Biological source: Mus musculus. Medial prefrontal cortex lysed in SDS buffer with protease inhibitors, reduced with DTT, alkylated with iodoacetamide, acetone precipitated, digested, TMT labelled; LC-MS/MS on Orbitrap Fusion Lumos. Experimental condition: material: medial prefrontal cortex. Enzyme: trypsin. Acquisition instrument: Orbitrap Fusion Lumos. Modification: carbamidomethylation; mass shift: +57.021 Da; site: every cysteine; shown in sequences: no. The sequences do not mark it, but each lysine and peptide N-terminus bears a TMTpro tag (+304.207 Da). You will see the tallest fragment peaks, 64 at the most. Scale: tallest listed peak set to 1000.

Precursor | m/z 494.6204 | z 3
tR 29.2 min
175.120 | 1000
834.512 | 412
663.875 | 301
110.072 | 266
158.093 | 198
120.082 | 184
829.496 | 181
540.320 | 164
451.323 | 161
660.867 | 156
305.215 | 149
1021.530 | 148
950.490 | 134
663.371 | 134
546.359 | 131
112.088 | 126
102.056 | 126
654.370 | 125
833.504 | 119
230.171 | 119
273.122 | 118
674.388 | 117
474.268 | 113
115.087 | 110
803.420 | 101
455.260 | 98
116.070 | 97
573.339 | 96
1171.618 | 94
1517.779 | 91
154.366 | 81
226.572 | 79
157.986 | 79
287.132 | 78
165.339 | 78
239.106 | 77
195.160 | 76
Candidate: RAFETVAIDR - 65% or RAFETVALDR - 30%
I/L variants: identical fragment masses.
Interpreted peaks, taking the likeliest candidate:
imm. E	102.056
imm. R-NH3	112.088
imm. F	120.082
y1-NH3	158.093
y1	175.120
y2-NH3	273.122
tag ion	305.215
b5^2+	455.260
y4	474.268
b7^2+	540.320
y5	573.339
b9^2+	654.370
y6	674.388
y7	803.420
y8	950.490
y9	1021.530